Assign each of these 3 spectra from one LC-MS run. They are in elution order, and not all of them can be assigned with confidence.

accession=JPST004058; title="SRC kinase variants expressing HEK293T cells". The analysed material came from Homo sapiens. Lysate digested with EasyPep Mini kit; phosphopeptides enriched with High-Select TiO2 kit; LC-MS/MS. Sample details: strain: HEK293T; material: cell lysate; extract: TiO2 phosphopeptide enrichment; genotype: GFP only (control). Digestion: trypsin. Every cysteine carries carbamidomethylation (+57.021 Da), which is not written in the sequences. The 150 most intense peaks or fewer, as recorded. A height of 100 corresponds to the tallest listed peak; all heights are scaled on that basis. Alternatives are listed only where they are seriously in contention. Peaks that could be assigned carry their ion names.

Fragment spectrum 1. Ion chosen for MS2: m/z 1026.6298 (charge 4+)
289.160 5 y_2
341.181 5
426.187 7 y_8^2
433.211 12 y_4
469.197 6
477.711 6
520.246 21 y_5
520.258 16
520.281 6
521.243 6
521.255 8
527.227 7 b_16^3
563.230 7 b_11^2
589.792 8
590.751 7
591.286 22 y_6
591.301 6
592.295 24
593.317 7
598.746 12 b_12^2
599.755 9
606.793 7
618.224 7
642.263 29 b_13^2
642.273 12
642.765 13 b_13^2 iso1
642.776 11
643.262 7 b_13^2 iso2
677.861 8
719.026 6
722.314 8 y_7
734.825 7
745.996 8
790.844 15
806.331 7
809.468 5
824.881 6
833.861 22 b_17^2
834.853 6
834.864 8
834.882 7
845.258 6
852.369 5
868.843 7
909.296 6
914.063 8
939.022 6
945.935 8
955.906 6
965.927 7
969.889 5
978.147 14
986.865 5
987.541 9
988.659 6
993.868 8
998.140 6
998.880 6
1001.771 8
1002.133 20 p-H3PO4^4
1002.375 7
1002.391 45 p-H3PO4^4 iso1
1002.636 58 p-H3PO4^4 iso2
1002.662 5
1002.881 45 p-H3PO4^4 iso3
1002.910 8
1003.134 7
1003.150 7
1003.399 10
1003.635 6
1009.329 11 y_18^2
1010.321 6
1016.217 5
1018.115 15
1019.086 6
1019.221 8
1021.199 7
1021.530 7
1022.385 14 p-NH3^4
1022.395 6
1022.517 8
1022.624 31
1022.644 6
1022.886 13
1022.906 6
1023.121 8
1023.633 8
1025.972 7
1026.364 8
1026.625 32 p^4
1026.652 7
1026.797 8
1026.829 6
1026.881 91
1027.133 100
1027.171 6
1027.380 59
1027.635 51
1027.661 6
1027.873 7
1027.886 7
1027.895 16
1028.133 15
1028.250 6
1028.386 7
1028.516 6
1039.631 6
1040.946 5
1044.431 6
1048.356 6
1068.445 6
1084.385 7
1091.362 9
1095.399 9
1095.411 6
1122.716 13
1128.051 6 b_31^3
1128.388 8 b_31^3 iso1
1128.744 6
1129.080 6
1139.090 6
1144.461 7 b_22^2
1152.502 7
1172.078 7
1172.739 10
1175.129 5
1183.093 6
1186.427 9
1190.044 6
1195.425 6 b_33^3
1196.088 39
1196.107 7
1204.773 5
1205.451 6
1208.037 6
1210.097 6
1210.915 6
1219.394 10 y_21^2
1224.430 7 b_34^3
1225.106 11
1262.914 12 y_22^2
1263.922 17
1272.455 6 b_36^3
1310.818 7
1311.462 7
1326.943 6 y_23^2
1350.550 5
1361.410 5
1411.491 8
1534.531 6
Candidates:
1) HNSDAHSTTSSASPAQSPCYSNQSDDGS(+79.97)DT(+79.97)EMASGSNR	40%
2) HNSDAHSTTSSASPAQSPCYSNQS(+79.97)DDGSDT(+79.97)EMASGSNR	25%
3) HNSDAHSTTSSASPAQSPCYSNQS(+79.97)DDGS(+79.97)DTEMASGSNR	15%

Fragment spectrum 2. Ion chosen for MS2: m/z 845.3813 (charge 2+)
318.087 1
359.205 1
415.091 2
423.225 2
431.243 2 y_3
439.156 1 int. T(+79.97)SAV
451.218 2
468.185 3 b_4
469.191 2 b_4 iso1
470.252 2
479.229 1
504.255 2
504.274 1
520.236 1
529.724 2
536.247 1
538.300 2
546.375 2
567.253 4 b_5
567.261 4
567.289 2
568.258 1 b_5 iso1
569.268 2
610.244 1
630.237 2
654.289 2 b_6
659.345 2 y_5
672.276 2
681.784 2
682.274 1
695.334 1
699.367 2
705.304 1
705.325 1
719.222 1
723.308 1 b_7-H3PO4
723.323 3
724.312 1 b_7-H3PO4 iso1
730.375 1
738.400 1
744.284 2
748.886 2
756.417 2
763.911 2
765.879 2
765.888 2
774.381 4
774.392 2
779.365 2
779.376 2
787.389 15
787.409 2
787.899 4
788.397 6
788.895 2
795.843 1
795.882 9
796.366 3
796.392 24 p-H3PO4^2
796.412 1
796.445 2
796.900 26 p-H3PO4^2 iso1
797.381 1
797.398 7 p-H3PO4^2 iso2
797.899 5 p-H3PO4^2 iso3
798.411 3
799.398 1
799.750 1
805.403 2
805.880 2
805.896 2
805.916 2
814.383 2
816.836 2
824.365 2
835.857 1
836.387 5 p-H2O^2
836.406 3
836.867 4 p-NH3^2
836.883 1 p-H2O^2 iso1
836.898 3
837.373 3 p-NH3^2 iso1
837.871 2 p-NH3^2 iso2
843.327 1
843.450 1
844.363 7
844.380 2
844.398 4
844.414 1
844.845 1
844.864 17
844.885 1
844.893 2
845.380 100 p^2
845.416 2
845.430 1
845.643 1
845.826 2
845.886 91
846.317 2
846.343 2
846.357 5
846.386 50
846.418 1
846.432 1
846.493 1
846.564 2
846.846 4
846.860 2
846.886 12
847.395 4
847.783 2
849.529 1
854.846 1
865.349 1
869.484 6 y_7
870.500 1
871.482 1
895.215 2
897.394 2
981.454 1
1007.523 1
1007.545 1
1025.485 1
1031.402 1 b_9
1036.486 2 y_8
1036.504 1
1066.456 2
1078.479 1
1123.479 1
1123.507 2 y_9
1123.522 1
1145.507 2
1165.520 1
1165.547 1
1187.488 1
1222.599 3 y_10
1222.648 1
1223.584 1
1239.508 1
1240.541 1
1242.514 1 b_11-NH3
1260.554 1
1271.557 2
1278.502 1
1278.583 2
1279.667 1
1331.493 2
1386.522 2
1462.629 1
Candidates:
1) KT(+79.97)SAVSS(+79.97)PLLDQQR	50%
2) KTS(+79.97)AVSS(+79.97)PLLDQQR	40%
Species: Homo sapiens

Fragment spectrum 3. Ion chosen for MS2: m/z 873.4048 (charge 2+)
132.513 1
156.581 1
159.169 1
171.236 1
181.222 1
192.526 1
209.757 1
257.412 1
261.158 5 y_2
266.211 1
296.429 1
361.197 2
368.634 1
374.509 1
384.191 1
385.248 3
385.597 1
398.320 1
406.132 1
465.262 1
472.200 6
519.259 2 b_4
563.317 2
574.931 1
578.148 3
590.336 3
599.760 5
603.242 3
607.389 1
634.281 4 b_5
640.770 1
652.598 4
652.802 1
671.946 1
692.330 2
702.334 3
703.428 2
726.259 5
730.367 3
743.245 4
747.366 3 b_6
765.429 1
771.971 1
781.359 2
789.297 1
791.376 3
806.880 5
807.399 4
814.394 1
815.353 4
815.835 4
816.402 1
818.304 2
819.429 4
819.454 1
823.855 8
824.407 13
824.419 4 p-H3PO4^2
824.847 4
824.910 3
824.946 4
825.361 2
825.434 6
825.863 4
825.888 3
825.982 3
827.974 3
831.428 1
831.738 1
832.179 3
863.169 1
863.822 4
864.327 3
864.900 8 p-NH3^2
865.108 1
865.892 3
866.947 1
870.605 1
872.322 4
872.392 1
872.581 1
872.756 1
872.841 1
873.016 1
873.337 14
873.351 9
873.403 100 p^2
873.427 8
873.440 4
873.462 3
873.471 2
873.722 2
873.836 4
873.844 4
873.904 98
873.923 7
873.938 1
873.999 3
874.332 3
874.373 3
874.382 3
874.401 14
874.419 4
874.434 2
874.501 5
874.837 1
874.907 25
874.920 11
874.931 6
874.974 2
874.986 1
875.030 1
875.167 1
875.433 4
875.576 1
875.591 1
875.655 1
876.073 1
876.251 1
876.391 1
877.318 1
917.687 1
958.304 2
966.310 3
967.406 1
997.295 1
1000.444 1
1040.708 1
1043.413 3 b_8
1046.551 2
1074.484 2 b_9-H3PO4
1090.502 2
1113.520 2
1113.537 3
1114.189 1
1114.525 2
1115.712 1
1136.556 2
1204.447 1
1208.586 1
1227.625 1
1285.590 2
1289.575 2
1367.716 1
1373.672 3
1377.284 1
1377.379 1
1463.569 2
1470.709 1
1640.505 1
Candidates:
1) FKNEDLT(+79.97)DELSLNK	75%
2) FKNEDLTDELS(+79.97)LNK	15%
Species: Homo sapiens